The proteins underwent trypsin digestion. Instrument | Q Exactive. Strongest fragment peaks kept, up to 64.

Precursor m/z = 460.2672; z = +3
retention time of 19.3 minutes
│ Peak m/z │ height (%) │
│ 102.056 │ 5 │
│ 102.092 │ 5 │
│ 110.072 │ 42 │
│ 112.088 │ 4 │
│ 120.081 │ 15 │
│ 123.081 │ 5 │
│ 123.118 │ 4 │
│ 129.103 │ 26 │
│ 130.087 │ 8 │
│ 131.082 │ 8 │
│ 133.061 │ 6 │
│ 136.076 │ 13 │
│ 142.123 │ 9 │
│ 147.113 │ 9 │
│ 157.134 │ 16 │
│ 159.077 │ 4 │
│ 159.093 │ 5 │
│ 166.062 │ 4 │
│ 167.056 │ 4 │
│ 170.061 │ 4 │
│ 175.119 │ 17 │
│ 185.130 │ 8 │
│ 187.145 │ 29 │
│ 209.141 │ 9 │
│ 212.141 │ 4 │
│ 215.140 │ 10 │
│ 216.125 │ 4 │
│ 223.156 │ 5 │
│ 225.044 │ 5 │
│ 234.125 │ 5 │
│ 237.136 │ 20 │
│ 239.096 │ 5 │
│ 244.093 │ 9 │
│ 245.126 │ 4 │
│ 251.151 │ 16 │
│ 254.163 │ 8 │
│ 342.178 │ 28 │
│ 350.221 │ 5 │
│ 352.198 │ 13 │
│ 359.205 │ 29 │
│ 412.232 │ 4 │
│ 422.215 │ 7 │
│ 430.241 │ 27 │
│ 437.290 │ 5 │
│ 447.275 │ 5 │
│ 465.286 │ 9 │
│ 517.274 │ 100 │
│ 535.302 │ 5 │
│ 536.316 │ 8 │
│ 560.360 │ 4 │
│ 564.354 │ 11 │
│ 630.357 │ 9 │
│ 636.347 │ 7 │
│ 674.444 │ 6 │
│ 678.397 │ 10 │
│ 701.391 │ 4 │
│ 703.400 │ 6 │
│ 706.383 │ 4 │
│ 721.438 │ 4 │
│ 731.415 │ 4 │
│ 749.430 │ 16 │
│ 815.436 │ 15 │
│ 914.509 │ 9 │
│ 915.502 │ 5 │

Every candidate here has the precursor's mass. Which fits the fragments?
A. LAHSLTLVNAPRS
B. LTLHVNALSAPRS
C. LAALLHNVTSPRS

Answer: B
The b and y ions that match come to 3 for A, 12 for B and 2 for C.

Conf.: secure
Explained peaks: y3 (359.205); y4 (430.241); y5 (517.274); y6 (630.357); y7 (701.391); y8 (815.436); y9 (914.509); b2 (215.140); b4 (465.286); b5 (564.354); b6 (678.397); b7 (749.430); y2-17 (245.126); y3-17 (342.178); y4-18 (412.232); b4-18 (447.275); b7-18 (731.415); a2 (187.145); a4 (437.290); a7 (721.438); internal-SA-28 (131.082); internal-AL-28 (157.134); internal-SA (159.077); internal-AL (185.130); internal-HV-28 (209.141); internal-LH-28 (223.156); internal-HV (237.136); internal-LH (251.151); internal-PR (254.163); internal-LHV (350.221); internal-TLH (352.198); internal-HVNA (422.215); immonium H (110.072); immonium R-17 (112.088)